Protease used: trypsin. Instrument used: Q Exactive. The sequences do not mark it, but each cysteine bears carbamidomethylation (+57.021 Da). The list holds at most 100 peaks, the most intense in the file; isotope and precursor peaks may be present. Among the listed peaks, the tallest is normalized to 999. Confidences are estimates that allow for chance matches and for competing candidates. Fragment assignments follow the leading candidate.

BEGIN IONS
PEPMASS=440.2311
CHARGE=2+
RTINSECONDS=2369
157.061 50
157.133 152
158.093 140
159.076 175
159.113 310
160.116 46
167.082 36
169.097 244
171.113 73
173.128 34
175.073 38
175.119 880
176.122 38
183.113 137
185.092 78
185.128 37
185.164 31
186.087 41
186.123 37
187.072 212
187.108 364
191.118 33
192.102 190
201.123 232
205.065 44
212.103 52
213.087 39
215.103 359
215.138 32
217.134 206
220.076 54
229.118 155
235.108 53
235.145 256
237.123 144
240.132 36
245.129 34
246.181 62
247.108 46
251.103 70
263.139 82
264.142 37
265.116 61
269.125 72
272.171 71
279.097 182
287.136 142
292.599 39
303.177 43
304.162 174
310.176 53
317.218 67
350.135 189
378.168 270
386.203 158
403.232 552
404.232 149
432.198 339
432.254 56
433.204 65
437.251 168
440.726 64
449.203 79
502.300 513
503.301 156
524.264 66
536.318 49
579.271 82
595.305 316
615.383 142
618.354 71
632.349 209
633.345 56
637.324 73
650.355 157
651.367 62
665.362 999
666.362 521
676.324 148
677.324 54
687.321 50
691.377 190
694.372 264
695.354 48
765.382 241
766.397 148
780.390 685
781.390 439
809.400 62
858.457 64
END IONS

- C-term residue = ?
  Arginine, symbol R.

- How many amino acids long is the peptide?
  7 residues.

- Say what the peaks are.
  - 175.119: y(1)
- 304.162: y(2)
- 403.232: y(3)
- 502.300: y(4)
- 665.362: y(5)
- 780.390: y(6)
- 215.103: b(2)
- 378.168: b(3)
- 158.093: y(1)-NH3
- 287.136: y(2)-NH3
- 386.203: y(3)-NH3
- 187.108: a(2)
- 201.123: internal VE-CO
- 229.118: internal VE
- 235.145: internal YV-CO
- 251.103: internal DY-CO
- 263.139: internal YV
- 279.097: internal DY
- 176.122: y(1) iso1
- 404.232: y(3) iso1
- 503.301: y(4) iso1
- 666.362: y(5) iso1
- 781.390: y(6) iso1

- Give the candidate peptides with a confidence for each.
  VDYVVER (0.99)

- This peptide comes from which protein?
  Uncharacterized protein (THAPSDRAFT_22583, B8C1Y6, Thalassiosira pseudonana), residues 67 to 73.

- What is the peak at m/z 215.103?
  That peak, m/z 215.103, is b(2): the first 2 residues (VD), charge 1+.